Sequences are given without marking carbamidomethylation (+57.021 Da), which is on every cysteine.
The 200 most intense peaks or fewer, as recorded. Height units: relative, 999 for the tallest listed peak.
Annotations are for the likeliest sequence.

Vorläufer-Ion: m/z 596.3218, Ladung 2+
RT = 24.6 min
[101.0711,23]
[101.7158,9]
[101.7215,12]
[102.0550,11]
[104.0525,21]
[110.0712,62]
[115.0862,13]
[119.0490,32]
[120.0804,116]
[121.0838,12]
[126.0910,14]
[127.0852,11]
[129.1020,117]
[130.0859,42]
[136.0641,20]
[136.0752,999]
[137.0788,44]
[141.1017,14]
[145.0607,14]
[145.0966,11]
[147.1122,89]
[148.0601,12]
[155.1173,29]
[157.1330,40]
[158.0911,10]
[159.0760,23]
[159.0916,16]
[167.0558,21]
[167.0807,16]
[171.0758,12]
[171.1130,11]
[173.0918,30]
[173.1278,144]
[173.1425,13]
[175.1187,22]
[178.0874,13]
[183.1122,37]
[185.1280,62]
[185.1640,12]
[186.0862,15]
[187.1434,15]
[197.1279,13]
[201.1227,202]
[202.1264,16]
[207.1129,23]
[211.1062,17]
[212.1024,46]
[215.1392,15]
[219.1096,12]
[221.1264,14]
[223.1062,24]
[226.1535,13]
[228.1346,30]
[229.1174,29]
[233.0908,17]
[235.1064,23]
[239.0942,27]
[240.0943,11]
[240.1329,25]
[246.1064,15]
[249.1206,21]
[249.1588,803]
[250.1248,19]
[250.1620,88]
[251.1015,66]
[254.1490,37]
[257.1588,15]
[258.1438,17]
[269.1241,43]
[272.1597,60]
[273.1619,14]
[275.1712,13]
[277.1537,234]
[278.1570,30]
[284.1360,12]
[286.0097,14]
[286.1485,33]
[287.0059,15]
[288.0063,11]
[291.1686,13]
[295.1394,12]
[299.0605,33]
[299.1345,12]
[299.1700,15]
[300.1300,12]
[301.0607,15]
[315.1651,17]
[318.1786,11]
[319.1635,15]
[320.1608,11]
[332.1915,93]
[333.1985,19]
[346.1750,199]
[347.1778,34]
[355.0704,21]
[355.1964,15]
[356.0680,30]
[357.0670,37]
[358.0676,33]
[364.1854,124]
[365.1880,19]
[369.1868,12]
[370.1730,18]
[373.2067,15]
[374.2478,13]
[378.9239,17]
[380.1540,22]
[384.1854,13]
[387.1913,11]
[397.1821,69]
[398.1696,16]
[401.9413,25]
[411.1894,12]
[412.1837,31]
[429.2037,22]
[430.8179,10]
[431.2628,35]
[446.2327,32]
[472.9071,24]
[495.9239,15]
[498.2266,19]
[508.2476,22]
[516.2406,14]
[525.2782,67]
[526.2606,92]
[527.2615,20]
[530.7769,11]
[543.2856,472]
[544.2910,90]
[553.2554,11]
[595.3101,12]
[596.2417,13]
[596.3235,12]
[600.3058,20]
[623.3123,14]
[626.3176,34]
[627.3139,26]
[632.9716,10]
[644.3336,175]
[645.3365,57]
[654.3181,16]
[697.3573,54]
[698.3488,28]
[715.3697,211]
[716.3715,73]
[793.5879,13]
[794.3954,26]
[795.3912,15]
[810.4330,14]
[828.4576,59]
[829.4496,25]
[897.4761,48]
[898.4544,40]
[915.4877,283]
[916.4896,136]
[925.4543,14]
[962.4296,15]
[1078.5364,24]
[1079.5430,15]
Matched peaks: 147.1122 y_1 +K, 275.1712 y_2 +Q, 332.1915 y_3 +G, 446.2327 y_4 +N, 543.2856 y_5 +P, 644.3336 y_6 +T, 715.3697 y_7 +A, 828.4576 y_8 +L, 915.4877 y_9 +S, 277.1537 b_2 +LY, 364.1854 b_3 +S, 129.1020 y_1-H2O, 130.0859 y_1-NH3, 257.1588 y_2-H2O, 258.1438 y_2-NH3, 315.1651 y_3-NH3, 429.2037 y_4-NH3, 526.2606 y_5-NH3, 626.3176 y_6-H2O, 697.3573 y_7-H2O, 698.3488 y_7-NH3, 897.4761 y_9-H2O, 898.4544 y_9-NH3, 530.7769 y_10-H2O++, 346.1750 b_3-H2O, 249.1588 a_2, 596.3235 precursor++, 145.0966 internal AT-CO, 157.1330 internal LA-CO, 158.0911 internal GQ-CO, 173.0918 internal AT, 173.1278 internal SL-CO, 183.1122 internal SL-H2O, 185.1280 internal LA, 186.0862 internal GQ, 201.1227 internal SL, 212.1024 internal PN, 223.1062 internal YS-CO, 233.0908 internal YS-H2O, 251.1015 internal YS, 254.1490 internal SLA-H2O, 269.1241 internal PNG, 272.1597 internal SLA, 300.1300 internal NGQ, 370.1730 internal TPNG, 373.2067 internal SLAT, 384.1854 internal ATPN, 397.1821 internal PNGQ, 101.0711 imm(Q), 136.0752 imm(Y), 137.0788 imm(Y) 13C, 202.1264 internal SL 13C, 250.1620 a_2 13C, 273.1619 internal SLA 13C, 278.1570 b_2 13C, 347.1778 b_3-H2O 13C, 365.1880 b_3 13C, 527.2615 y_5-NH3 13C, 544.2910 y_5 13C, 645.3365 y_6 13C, 716.3715 y_7 13C, 916.4896 y_9 13C
Candidates:
* LYSLATPNGQK [very strong]
Formula: C53H86N14O17; Monoisotopic mass: 1190.6295 Da; Precursor mass error: -0.4 ppm; Explained intensity: 76%; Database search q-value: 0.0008; Protein: Glutathione S-transferase (DASC09_007790, A0AAV5QFL2); Protein positions: 21-31; Observed mass: 1190.629 Da

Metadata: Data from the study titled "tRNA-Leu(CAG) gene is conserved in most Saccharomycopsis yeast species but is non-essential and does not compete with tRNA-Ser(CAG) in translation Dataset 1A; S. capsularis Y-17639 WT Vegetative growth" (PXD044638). The sample derives from Saccharomycopsis capsularis. Experimental condition: strain: NRRL Y-17639; genotype: wild type; material: cells; medium: YPD agar; time: vegetative growth, 3 days. Proteins were proteolysed with trypsin. Acquisition details: instrument Q Exactive, fragmentation HCD.